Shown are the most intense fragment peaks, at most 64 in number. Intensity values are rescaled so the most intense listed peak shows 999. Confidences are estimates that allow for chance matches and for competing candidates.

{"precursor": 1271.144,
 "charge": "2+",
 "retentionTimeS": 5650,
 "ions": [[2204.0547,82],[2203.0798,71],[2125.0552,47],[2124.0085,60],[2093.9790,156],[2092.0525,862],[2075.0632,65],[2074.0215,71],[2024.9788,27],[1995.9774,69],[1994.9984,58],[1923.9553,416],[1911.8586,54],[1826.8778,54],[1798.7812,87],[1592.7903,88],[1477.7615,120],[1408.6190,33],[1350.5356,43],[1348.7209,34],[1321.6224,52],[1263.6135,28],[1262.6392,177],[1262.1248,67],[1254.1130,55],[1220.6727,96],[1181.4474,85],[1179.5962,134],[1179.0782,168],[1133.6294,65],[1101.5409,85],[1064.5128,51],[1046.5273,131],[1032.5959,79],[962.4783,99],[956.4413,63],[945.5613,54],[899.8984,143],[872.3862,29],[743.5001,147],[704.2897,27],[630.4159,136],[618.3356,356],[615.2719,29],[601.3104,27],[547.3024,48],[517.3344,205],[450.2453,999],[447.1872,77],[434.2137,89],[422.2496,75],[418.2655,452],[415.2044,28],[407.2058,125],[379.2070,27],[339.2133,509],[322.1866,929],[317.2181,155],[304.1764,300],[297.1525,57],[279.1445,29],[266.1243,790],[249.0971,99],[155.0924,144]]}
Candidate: AIHQPAPSFDEQSTSSDILVTGIK
Estimated confidence: 99%
Lower-ranked matches: -
Source protein: ATP synthase subunit beta (atpD, Q5LNP1)
Protein positions: 110-133
Measured neutral mass: 2540.273 Da
Peak assignments: 317.2181 (y(3)), 418.2655 (y(4)), 517.3344 (y(5)), 630.4159 (y(6)), 743.5001 (y(7)), 945.5613 (y(9)), 1032.5959 (y(10)), 1133.6294 (y(11)), 1220.6727 (y(12)), 1348.7209 (y(13)), 1477.7615 (y(14)), 1592.7903 (y(15)), 1826.8778 (y(17)), 1923.9553 (y(18)), 962.4783 (y(18)²⁺), 1994.9984 (y(19)), 2092.0525 (y(20)), 1046.5273 (y(20)²⁺), 1179.0782 (y(22)²⁺), 322.1866 (b(3)), 450.2453 (b(4)), 547.3024 (b(5)), 618.3356 (b(6)), 1064.5128 (b(10)), 1321.6224 (b(12)), 1798.7812 (b(17)), 899.8984 (b(17)²⁺), 1911.8586 (b(18)), 956.4413 (b(18)²⁺), 2024.9788 (b(19)), 2124.0085 (b(20)), 2074.0215 (y(20)-H2O), 2203.0798 (y(21)-NH3), 1101.5409 (y(21)-H2O²⁺), 304.1764 (b(3)-H2O), 601.3104 (b(6)-NH3), 422.2496 (a(4)), 1262.1248 (precursor-H2O²⁺), 1262.6392 (precursor-NH3²⁺), 266.1243 (int(HQ)), 379.2070 (int(IHQ)), 434.2137 (int(HQPA)), 447.1872 (int(PSFD)), 704.2897 (int(PSFDEQ))

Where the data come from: Species in the dataset: Alteromonas macleodii and Ruegeria pomeroyi DSS-3. Two copiotrophic marine bacteria, Ruegeria pomeroyi DSS-3 and Alteromonas macleodii MIT1002, were grown in batch culture on glucose, acetate, or both at equal carbon equivalents. Growth, uptake, respiration and gene and protein expression were followed through the growth cycle to understand determinants of bacterial growth and carbon use efficiency. Proteomes of biological triplicates were measured by label-free LC-MS/MS. Recorded for this sample: strain: DSS-3; material: cells; medium: acetate. The digesting enzyme was trypsin. MS instrument: Orbitrap Fusion.